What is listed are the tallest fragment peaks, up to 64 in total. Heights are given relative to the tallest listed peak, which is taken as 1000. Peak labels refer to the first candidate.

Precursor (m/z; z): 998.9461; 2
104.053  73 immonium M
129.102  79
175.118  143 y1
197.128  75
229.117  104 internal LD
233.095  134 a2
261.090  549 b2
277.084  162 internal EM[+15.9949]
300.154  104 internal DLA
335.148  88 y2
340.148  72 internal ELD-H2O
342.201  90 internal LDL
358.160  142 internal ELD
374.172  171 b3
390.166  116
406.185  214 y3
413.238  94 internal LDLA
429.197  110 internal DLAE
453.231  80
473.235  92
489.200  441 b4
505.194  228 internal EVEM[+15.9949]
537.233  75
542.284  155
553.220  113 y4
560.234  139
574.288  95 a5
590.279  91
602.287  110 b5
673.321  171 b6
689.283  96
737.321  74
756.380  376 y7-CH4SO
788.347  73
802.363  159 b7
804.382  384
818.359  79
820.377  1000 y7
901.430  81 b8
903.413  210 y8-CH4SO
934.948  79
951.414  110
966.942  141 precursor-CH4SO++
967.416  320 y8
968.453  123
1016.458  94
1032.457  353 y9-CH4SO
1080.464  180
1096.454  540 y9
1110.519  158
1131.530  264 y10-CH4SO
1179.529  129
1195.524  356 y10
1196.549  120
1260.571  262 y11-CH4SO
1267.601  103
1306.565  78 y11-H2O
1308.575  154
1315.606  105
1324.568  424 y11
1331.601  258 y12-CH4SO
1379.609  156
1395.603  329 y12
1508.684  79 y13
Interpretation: MELDLAEVEM[+15.9949]PGLM[+15.9949]AC[+57.0215]R
Est. probability: 0.99
Runners-up: -
Modified residues: oxidation on M10, oxidation on M14 and carbamidomethylation on C16
Calculated monoisotopic mass: 1995.8774 Da
Bonds covered: 13 of 16
Protein match: Adenosylhomocysteinase (AXG93_4360s1170, A0A176W2L4)
Neutral mass: 1995.878 Da

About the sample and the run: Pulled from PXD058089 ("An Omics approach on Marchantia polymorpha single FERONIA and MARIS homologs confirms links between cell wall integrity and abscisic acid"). Species: Marchantia polymorpha. Recorded for this sample: run type: fraction series; material: thallus with rhizoids; pooled conditions: Tak-1, Tak-2, Mpfer-1, Mpmri-1; extract: strong cation exchange fractionation; fraction: SCX fraction 6. Protein cleavage by trypsin. The instrument in this experiment was Q Exactive Plus; ions were fragmented by HCD.